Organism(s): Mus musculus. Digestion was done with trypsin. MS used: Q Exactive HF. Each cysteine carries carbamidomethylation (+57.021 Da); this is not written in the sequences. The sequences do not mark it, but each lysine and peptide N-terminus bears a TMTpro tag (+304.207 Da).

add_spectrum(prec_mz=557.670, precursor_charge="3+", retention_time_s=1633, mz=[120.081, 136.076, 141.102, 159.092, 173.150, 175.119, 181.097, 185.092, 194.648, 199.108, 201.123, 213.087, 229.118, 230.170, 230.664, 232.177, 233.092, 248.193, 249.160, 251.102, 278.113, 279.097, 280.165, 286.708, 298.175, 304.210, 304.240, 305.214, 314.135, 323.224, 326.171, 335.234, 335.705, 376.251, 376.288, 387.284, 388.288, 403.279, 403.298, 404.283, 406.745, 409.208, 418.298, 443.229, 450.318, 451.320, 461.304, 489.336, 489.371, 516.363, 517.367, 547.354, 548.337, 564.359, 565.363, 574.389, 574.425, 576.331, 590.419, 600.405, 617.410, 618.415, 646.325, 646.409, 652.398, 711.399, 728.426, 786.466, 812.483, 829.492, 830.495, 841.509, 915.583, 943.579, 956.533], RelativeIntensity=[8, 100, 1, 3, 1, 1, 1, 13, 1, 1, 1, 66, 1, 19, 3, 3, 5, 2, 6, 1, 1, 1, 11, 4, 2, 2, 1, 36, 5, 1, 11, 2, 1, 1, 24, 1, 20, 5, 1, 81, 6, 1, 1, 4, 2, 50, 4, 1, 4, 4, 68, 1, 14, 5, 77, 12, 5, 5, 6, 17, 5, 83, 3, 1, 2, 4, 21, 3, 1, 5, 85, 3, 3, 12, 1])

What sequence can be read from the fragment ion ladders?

The uncharged mass of the precursor at m/z 557.670 (3+) is 1669.988 Da.

Starting from water plus a proton (19.018), the y series reads from the C-terminus:
y1 451.320: +432.302 = K(+304.21)
y2 565.363: +114.043 = N
y3 728.426: +163.063 = Y
y4 841.509: +113.083 = L/I
y5 956.533: +115.024 = D
From the final y ion to the whole peptide (MH+): 714.46 = residues left unassigned

From a start of one proton (1.007), the b ions read from the N-terminal end:
b1 404.283: +403.276 = V with the terminal +304.21
b2 517.367: +113.084 = L/I
b3 618.415: +101.048 = T
b5 830.495: +212.080 = maybe D + P; order not shown
b6 943.579: +113.084 = L/I
The last b ion falls 709.41 short of MH+ minus water, which corresponds to residues left unassigned

Given the precursor mass, the b ion at 618.415 and the y ion at 956.533 break bonds that are 97.05 apart: P

The matched peptide is VLTPDLYNK, calculated mass 1669.990 Da. Caveat: nothing in these steps tells L from I.

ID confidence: 99%
Ions assigned:
  136.076 imm. Y
  181.097 int TP-H2O
  185.092 int PD-CO
  199.108 int TP
  201.123 int DL-CO
  213.087 int PD
  229.118 int DL
  278.113 int YN
  305.214 cleaved tag
  314.135 int TPD
  326.171 int PDL
  376.288 a1
  404.283 b1
  451.320 y1
  489.371 a2
  517.367 b2
  547.354 y2-H2O
  548.337 y2-NH3
  565.363 y2
  590.419 a3
  600.405 b3-H2O
  618.415 b3
  711.399 y3-NH3
  728.426 y3
  812.483 b5-H2O
  830.495 b5
  841.509 y4
  915.583 a6
  943.579 b6
  956.533 y5